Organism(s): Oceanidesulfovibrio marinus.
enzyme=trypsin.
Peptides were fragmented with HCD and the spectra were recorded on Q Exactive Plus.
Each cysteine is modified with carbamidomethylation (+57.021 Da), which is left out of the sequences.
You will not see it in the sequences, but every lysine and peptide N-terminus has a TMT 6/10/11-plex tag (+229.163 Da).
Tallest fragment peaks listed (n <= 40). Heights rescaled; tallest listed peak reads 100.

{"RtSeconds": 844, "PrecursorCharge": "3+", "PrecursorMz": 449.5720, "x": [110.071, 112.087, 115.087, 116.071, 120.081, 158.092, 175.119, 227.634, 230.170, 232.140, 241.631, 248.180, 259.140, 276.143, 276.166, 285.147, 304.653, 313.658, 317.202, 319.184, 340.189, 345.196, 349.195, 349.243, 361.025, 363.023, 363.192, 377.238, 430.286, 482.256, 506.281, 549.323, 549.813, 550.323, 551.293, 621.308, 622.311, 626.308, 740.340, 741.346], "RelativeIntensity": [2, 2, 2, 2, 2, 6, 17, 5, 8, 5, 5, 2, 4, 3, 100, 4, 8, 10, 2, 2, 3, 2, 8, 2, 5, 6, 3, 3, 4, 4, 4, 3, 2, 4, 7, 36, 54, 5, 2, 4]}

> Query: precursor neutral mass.
With 1.00728 as the proton mass, (m/z − 1.00728) × 3 = 1345.694 Da.

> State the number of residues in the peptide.
The peptide is 11 residues long.

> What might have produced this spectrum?
N[Deamidated]HSGVAGTAFR (99%)

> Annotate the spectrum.
175.119 y1
551.293 y5
345.196 b1
482.256 b2
241.631 b2++
285.147 b3++
626.308 b4
313.658 b4++
363.192 b5++
158.092 y1-NH3
276.143 b3-H2O++
304.653 b4-H2O++
317.202 a1
110.071 imm(H)
112.087 imm(R-NH3)
120.081 imm(F)
230.170 tag ion

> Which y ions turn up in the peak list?
y1 and y5.

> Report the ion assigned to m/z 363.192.
The peak at m/z 363.192 is b5++: the first 5 residues (NHSGV), charge 2+.

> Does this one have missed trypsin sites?
None.